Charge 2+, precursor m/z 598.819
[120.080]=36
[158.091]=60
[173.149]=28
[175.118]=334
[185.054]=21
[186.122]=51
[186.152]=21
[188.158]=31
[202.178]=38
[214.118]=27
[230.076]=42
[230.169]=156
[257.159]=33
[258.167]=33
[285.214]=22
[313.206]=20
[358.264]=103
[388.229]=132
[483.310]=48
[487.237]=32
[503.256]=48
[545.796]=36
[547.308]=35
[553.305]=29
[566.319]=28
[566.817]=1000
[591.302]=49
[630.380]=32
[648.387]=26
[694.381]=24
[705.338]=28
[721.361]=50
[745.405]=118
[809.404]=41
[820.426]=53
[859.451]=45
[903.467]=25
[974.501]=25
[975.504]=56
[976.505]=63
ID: [TMT6plex]-M[Oxidation]VAFDNVR
P(correct): 99%
Formula: C49[13C]4H86N13[15N]O15S
Calculated mass: 1195.6222 Da
Intensity explained: 73%
Bond coverage: 6 of 7
Neutral mass: 1195.623 Da
Order taken from the database: N6-V7
Peak annotations: prec-CH4SO^2+ at 566.82 | y1 at 175.12 | cleaved tag at 230.17 | y3 at 388.23 | b5-CH4SO at 745.41 | y1-NH3 at 158.09 | y7 at 820.43 | y6 at 721.36 | b3-CH4SO at 483.31 | y4 at 503.26 | b6-CH4SO at 859.45 | b5 at 809.40 | imm(F) at 120.08 | b3 at 547.31 | y2-NH3 at 257.16 | b4-CH4SO at 630.38 | b4 at 694.38

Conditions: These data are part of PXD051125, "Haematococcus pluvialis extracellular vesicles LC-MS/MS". EVs isolated from culture medium; proteins extracted with an exosome protein kit, reduced with DTT, alkylated with iodoacetamide, trypsin digested, C18 desalted, TMT labelled, HPLC fractionated, LC-MS/MS, MaxQuant. Conditions of this sample: organism: Haematococcus pluvialis; material: extracellular vesicles from culture medium; treatment: high light (350 µmol/m2/s) and sodium acetate (45 mM) stress; extract: exosome protein extraction kit, tryptic peptides; method: TMT labelling, HPLC fractionation, LC-MS/MS. Cleavage enzyme: trypsin.